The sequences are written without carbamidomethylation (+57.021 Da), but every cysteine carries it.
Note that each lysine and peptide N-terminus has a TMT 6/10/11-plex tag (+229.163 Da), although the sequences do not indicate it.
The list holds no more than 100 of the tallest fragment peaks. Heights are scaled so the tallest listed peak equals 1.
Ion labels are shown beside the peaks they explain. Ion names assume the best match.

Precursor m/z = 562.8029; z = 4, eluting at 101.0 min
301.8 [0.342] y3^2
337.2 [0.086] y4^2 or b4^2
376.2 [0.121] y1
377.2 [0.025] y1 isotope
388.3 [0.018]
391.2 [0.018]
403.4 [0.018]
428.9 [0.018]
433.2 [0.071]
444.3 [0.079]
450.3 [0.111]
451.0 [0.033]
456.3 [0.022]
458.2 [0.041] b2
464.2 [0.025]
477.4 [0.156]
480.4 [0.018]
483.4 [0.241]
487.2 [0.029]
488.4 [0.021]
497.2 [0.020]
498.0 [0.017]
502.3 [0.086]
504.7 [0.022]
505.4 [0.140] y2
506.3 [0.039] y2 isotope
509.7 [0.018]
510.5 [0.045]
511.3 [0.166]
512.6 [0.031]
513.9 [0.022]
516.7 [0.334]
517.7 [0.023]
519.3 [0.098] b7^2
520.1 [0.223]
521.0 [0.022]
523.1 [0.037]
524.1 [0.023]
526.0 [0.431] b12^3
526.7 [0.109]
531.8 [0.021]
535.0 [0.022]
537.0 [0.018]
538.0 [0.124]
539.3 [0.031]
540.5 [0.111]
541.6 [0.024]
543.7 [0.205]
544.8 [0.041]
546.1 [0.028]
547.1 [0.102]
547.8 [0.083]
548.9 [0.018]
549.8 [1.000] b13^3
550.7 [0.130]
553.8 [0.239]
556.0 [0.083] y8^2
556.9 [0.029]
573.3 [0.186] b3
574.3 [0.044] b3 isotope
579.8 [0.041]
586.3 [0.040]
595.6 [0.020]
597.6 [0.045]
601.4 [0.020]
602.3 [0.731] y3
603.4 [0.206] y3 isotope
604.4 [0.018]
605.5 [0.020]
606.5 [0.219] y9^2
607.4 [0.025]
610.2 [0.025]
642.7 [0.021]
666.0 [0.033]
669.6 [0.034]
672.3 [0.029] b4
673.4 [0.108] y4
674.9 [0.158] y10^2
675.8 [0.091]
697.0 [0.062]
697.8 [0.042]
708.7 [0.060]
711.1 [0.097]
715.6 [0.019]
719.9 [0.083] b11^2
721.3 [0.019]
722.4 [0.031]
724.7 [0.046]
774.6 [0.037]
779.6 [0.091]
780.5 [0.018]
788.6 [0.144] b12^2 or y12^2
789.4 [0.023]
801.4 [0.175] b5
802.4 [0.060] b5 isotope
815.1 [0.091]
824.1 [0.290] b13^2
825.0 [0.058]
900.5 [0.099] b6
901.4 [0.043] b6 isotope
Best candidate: IDDVEVHTAQTHAPEK
Match probability: 0.99
Other candidates: -
PTMs: only the fixed ones; Monoisotopic mass: 2247.1901 Da; Precursor error: -3.4 ppm; Share of listed intensity explained: 53%; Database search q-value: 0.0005; Measured neutral mass: 2247.182 Da; Cleavage: one end was not made by the enzyme; Residues the ladder does not order: I1-D2, A9-T11

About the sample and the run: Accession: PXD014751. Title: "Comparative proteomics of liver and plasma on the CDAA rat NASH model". The sample material stems from Rattus norvegicus. Protease for the digest: trypsin. Note that the data were acquired on Orbitrap Fusion Lumos with CID fragmentation. Fragments were measured at unit resolution, so match them within 0.5 m/z.